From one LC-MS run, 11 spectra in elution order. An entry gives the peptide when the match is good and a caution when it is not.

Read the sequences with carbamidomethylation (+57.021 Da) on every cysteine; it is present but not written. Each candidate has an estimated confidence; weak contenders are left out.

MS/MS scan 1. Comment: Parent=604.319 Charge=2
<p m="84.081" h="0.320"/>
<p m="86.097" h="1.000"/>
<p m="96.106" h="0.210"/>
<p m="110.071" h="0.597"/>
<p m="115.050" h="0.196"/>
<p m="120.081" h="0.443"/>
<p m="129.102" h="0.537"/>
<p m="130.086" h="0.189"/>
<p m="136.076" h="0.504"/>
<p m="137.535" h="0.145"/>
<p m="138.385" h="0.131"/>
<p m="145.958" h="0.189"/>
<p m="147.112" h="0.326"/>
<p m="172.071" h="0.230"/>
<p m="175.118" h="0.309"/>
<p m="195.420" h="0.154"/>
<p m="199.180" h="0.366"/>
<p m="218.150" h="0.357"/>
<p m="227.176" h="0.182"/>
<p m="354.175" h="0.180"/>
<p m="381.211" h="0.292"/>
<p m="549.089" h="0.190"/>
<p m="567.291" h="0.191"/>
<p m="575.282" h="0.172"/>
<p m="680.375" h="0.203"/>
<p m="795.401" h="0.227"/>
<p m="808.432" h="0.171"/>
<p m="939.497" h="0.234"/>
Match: GGGNLQLWYAK isolated at M+1, probability 99%
Peak labels: 86.10: Imm-L/I, 129.10: y(1)-H2O, 136.08: Imm-Y, 218.15: y(2), 147.11: y(1), 84.08: Imm-K-NH3, 381.21: y(3), 172.07: b(3), 680.38: y(5), 115.05: b(2), 567.29: y(4), 130.09: y(1)-NH3, 808.43: y(6)

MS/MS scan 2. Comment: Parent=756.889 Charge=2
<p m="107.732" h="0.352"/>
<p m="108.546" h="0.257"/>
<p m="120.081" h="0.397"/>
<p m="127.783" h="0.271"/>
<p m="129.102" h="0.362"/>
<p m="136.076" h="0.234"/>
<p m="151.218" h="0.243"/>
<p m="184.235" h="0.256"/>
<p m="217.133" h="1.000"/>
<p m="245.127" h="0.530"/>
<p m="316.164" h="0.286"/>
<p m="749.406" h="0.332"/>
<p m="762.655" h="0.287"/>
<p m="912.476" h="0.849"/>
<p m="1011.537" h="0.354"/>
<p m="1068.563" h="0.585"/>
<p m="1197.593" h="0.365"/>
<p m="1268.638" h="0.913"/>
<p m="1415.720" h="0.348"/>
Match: PFAEGVYAITSTTR, probability 99%
Peak labels: 217.13: a(2), 1268.64: y(12), 912.48: y(8), 1068.56: y(10), 245.13: b(2), 120.08: Imm-F, 1197.59: y(11), 1011.54: y(9), 1415.72: y(13), 749.41: y(7), 316.16: b(3), 136.08: Imm-Y

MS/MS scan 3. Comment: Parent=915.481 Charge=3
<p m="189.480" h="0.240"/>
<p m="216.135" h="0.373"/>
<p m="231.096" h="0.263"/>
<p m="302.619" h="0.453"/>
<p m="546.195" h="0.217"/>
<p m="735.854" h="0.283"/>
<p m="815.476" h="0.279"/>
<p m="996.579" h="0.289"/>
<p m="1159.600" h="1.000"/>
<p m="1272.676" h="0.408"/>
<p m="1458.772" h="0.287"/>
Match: TESKPVAVIACENAIGATDTLHGFIK isolated at M+2, probability 60% or something else, probability 40%
Peak labels: 1159.60: y(11), 1272.68: y(12), 216.14: SK internal, 996.58: b(10), 735.85: b(14)²⁺, 815.48: y(7), 231.10: b(2)

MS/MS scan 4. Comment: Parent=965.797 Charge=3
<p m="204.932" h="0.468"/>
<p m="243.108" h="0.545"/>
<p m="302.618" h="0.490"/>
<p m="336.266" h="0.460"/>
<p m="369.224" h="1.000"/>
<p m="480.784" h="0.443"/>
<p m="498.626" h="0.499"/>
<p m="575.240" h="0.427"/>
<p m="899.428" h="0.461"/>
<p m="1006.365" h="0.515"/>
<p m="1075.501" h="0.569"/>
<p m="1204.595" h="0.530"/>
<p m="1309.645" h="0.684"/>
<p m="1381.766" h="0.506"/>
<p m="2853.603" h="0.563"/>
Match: NQFQGAVSTM[+15.9949]YAATVATEGGQFIHPPR isolated at M+1, probability 30% or NQFQ[+0.9840]GAVSTM[+15.9949]YAATVATEGGQFIHPPR, probability 25% or something else, probability 45%
A deamidated peptide is hard to tell from a heavier isotope of the unmodified one.
Peak labels for the first candidate: 369.22: y(3), 1309.65: y(12), 1075.50: y(20)²⁺, 243.11: b(2)

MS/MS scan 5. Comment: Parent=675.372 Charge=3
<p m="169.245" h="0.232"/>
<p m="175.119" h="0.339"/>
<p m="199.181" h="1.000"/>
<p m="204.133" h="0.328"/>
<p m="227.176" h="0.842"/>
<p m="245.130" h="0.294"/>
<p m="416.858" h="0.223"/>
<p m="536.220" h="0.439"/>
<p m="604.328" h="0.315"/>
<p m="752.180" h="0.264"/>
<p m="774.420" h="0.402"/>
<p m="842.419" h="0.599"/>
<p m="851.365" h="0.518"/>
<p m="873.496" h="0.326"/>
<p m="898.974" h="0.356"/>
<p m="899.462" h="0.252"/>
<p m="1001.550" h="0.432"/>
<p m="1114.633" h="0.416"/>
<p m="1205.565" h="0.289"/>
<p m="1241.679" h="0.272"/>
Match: LLLSSEEHLQVVAAMAGVR isolated at M+1, probability 90%
Peak labels: 199.18: a(2), 227.18: b(2), 842.42: y(16)²⁺, 1001.55: y(10), 1114.63: y(11), 774.42: y(8), 898.97: y(17)²⁺, 175.12: y(1), 873.50: y(9), 604.33: y(6)

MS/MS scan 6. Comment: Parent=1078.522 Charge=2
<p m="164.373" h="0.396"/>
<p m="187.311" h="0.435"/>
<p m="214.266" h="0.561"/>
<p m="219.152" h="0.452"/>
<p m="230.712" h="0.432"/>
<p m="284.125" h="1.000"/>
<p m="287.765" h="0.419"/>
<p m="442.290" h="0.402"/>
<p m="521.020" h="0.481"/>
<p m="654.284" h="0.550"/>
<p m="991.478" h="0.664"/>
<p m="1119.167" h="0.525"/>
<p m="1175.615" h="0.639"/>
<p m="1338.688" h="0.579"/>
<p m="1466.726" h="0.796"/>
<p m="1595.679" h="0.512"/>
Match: PADSTFAGAYAISDDSEVVLK, probability 90%
Peak labels: 284.13: b(3), 1466.73: y(14), 991.48: y(9), 1175.62: y(11), 1338.69: y(12)

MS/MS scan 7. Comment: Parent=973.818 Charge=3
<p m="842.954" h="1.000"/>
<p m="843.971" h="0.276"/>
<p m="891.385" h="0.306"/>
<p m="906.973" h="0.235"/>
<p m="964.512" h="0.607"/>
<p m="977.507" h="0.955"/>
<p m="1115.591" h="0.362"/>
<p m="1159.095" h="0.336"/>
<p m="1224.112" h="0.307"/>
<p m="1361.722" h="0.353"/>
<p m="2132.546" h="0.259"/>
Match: NSAAEESYLPGDPVEVFRGEQQGLIGR isolated at M+1, probability 60% or something else, probability 40%
Peak labels: 842.95: y(15)²⁺, 977.51: y(18)²⁺, 1115.59: y(20)²⁺, 1159.10: y(21)²⁺

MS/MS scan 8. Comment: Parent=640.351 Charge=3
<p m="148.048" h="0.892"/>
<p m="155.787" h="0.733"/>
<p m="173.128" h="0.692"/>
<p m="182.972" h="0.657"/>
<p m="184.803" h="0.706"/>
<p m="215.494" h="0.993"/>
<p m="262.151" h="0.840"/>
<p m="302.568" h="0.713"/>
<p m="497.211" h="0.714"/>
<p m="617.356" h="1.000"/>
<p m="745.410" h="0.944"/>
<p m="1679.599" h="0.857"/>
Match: LDDKLM[+15.9949]LVEVQLLESR isolated at M+2, probability 60% or something else, probability 40%
Peak labels: 617.36: y(5), 745.41: y(6), 262.15: y(2)

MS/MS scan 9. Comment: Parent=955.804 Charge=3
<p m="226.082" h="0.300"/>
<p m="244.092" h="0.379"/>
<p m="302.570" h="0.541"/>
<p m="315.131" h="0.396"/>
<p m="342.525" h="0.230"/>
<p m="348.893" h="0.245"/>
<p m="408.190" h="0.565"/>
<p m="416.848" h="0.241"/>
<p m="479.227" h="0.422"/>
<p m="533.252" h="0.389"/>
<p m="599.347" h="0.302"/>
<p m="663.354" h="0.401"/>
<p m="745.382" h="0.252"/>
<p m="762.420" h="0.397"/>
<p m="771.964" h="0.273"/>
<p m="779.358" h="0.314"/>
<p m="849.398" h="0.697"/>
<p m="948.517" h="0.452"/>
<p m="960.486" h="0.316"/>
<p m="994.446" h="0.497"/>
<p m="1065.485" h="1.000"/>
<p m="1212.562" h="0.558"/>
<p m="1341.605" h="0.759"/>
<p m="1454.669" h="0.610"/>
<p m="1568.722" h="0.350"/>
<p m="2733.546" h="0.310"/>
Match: HAGVAQDSIDAFEINEAFSVVALANM[+15.9949]K isolated at M+2, probability 90%
Peak labels: 1065.49: b(11), 1341.61: b(13), 849.40: b(16)²⁺, 1454.67: b(14), 408.19: y(3), 1212.56: b(12), 994.45: b(10), 948.52: y(9), 479.23: y(4), 663.35: y(6), 762.42: y(7), 315.13: AQD internal, 533.25: b(11)²⁺, 244.09: QD internal, 1568.72: b(15), 599.35: y(6)-CH4SO, 745.38: y(7)-NH3

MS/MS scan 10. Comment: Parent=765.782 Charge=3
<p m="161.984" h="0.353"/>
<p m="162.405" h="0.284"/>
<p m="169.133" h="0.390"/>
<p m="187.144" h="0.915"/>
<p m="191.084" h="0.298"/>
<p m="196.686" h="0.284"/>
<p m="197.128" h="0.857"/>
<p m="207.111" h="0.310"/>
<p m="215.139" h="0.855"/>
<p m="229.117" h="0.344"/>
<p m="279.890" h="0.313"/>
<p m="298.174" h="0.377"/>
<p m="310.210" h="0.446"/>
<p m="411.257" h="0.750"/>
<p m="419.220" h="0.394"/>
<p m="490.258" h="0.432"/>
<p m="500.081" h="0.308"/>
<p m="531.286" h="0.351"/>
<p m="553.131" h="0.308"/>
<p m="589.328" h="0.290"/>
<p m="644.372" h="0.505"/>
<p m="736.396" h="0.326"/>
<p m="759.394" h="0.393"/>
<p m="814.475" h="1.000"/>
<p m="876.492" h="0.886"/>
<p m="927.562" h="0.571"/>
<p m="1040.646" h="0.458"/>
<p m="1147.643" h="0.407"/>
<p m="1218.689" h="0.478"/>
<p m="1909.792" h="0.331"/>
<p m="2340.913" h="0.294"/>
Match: ITLTLPVVTHALNIAFVATGGGK isolated at M+2, probability 90%
Peak labels: 187.14: a(2), 876.49: y(18)²⁺, 197.13: b(2)-H2O, 215.14: b(2), 411.26: b(4)-H2O, 1218.69: y(13), 310.21: b(3)-H2O, 490.26: y(6), 1147.64: y(12), 419.22: y(5), 736.40: y(8), 589.33: y(7)

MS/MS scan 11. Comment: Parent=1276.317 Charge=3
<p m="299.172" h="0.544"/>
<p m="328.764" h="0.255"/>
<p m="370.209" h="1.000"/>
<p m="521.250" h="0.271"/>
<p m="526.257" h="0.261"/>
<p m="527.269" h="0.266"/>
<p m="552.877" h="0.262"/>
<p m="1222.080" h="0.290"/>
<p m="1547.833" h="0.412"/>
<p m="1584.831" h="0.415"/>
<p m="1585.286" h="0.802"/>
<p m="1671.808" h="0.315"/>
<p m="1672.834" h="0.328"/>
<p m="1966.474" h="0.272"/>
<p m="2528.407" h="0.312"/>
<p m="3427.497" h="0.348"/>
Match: ALNALSSPLFEELNDALTTYDTDKDIGAIVITGSEK isolated at M+2, probability 35% or ALNALSSPLFEELN[+0.9840]DALTTYDTDKDIGAIVITGSEK isolated at M+1, probability 25% or something else, probability 40%
A deamidated peptide is hard to tell from a heavier isotope of the unmodified one.
Peak labels for the first candidate: 370.21: b(4), 299.17: b(3), 1671.81: y(31)²⁺, 521.25: y(5)

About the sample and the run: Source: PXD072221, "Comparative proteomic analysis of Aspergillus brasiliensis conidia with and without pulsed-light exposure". This sample is of Aspergillus brasiliensis CBS 101740 origin. The proteins were cleaved with trypsin. The instrument in this experiment was Q Exactive HF.